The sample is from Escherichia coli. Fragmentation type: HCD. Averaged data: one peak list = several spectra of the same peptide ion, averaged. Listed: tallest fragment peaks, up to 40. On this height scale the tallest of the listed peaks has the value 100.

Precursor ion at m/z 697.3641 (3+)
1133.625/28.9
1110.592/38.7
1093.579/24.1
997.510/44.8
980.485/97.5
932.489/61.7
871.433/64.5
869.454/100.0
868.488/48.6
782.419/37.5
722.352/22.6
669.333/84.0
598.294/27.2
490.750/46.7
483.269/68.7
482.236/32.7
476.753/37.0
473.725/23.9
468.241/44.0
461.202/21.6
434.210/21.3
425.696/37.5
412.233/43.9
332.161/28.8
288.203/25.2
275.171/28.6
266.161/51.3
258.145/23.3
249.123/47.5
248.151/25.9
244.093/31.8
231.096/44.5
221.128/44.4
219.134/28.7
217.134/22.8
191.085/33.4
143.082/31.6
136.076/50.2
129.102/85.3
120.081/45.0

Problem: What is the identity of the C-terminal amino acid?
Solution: K, lysine.

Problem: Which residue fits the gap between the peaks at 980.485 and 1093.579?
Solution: That is a gap of 113.094, so it matches leucine or isoleucine (L/I) (residue mass 113.084).

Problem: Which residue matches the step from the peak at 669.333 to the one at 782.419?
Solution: The gap comes to 113.086. The residue that fits is leucine or isoleucine (L/I), residue mass 113.084.

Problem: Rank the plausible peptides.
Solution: {"HKPFENNLLQSIADAHQK": 0.99}

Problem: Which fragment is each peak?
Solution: y2 (275.171); y3 (412.233); y4 (483.269); y5 (598.294); y6 (669.333); y7 (782.419); y8 (869.454); y9 (997.510); y10 (1110.592); b2 (266.161); b7 2+ (434.210); b8 (980.485); b8 2+ (490.750); b9 (1093.579); y1-H2O (129.102); y2-NH3 (258.145); b2-H2O (248.151); b7-NH3 2+ (425.696); b8-NH3 2+ (482.236); internal EN (244.093); imm. F (120.081)

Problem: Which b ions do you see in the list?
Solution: b2, b7, b8 and b9.